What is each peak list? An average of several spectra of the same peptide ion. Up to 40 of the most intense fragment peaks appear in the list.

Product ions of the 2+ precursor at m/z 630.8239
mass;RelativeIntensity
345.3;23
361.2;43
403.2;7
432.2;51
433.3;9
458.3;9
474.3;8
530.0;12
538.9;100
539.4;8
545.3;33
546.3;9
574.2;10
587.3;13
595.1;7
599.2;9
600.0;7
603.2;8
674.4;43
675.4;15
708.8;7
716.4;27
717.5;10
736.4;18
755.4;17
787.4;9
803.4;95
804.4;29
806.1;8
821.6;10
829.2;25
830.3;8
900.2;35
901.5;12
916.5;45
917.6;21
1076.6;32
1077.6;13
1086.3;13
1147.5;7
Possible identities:
  IAC(cam)LEEIAWR (prob. 99%)
Modifications: carbamidomethylation on C3
Bonds covered: 8 of 9
Order taken from the database: W9-R10
Labelled peaks:
- b3+, 345.3
- y2+, 361.2
- y3+, 432.2
- y3+ 13C, 433.3
- b4+, 458.3
- y8-H2O++, 530.0
- y8++, 538.9
- y4+, 545.3
- y4+ 13C, 546.3
- y9++, 574.2
- b5+, 587.3
- y5+, 674.4
- y5+ 13C, 675.4
- b6+, 716.4
- b6+ 13C, 717.5
- y6+, 803.4
- y6+ 13C, 804.4
- y7+, 916.5
- y7+ 13C, 917.6
- y8+, 1076.6
- y8+ 13C, 1077.6
- y9+, 1147.5

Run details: Species of origin: Escherichia coli. MS/MS fragmentation: CID. Expect fragment mass errors of up to 0.5 m/z.